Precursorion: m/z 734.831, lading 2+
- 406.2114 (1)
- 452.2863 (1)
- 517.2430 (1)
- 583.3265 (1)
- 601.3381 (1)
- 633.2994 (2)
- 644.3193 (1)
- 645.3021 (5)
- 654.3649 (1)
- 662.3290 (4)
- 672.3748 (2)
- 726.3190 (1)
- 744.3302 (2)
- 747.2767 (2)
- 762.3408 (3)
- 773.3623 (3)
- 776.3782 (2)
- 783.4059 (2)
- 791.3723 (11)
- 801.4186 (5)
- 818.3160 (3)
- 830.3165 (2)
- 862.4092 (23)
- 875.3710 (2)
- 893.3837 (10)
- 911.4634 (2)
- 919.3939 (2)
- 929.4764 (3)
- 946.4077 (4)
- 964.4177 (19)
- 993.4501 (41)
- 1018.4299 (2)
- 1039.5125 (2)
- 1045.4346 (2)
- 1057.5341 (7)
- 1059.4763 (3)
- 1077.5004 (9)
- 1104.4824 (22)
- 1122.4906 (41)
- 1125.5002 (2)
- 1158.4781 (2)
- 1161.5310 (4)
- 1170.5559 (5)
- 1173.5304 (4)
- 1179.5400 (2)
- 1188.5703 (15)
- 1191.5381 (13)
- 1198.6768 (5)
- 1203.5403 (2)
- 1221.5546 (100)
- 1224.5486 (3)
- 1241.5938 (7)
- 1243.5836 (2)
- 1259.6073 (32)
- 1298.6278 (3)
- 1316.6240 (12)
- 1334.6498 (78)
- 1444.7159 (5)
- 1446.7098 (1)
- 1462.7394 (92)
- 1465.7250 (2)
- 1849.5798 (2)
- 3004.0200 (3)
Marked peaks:
  633.2994 y5
  762.3408 y6 +E
  893.3837 y7 +M
  964.4177 y8 +A
  1077.5004 y9 +L
  1191.5381 y10 +N
  744.3302 y6-H2O
  875.3710 y7-H2O
  946.4077 y8-H2O
  1173.5304 y10-H2O
  726.3190 parent-NH3++
Proposed peptide: NYNLAMEADHYK
Probability: 90%
Calculated monoisotopic mass: 1467.6453 Da | Explained intensity: 11% | Backbone bonds with an ion: 6 of 11 | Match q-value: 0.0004 | Precursor neutral mass: 1467.647 Da

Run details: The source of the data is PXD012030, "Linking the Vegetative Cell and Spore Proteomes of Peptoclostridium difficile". organism=Clostridioides difficile 630. Peptides were generated by digestion with trypsin.